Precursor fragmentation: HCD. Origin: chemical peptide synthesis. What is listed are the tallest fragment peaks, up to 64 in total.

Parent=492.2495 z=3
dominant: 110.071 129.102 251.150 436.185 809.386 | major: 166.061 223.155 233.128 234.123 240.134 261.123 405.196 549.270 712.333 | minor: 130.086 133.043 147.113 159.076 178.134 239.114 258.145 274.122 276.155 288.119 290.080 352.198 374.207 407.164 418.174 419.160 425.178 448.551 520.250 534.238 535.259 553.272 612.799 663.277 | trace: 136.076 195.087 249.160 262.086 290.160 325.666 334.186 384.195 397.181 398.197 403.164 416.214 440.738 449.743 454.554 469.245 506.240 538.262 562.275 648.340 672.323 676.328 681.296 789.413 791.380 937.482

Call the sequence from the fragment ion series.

Precursor: m/z 492.2495; charge: 3+; neutral mass: 1473.727 Da.

In the y series, reading runs from the C-terminus and begins at water plus a proton (19.018):
y1 147.113: +128.095 = K
y2 276.155: +129.042 = E
y3 436.185: +160.030 = C(+57.02)
y4 549.270: +113.085 = L/I
y5 712.333: +163.063 = Y
y6 809.386: +97.053 = P
y7 937.482: +128.096 = K
Going from the last y ion to the whole peptide (MH+): 537.25 = unidentified residues

b ladder (N-terminus first), start = proton (1.007):
b2 251.150: +250.143 = tentatively H + L/I, order unknown
b3 352.198: +101.048 = T
b? 538.262: +186.064 = tentatively W, or A + D, or E + G, order unknown

Sequence with mass gaps: <250.143>T<186.064>KPYLC(+57.02)EK. Mass does not tell L from I, so L stands for either.

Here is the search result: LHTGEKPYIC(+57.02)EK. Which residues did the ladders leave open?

LH accounts for the 250.143 gap (calc. 250.143).
GE accounts for the 186.064 gap (calc. 186.064).
Its calculated mass is 1473.729 Da, and the precursor gives 1473.727.

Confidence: 0.99
Identified fragments:
m/z 147.113: y1
m/z 276.155: y2
m/z 436.185: y3
m/z 549.270: y4
m/z 712.333: y5
m/z 809.386: y6
m/z 405.196: y6++
m/z 937.482: y7
m/z 469.245: y7++
m/z 562.275: y9++
m/z 612.799: y10++
m/z 454.554: y11+++
m/z 251.150: b2
m/z 352.198: b3
m/z 538.262: b5
m/z 129.102: y1-H2O
m/z 130.086: y1-NH3
m/z 258.145: y2-H2O
m/z 418.174: y3-H2O
m/z 419.160: y3-NH3
m/z 791.380: y6-H2O
m/z 553.272: y9-H2O++
m/z 672.323: y11-H2O++
m/z 334.186: b3-H2O
m/z 520.250: b5-H2O
m/z 648.340: b6-H2O
m/z 223.155: a2
m/z 159.076: int TG
m/z 233.128: int PY-CO
m/z 239.114: int HT
m/z 261.123: int PY
m/z 262.086: int C(+57.02)E-CO
m/z 274.122: int IC(+57.02)
m/z 288.119: int TGE
m/z 290.080: int C(+57.02)E
m/z 374.207: int PYI
m/z 403.164: int IC(+57.02)E
m/z 416.214: int TGEK
m/z 425.178: int HTGE
m/z 534.238: int PYIC(+57.02)
m/z 663.277: int PYIC(+57.02)E
m/z 110.071: immonium H
m/z 133.043: immonium C(cam)
m/z 136.076: immonium Y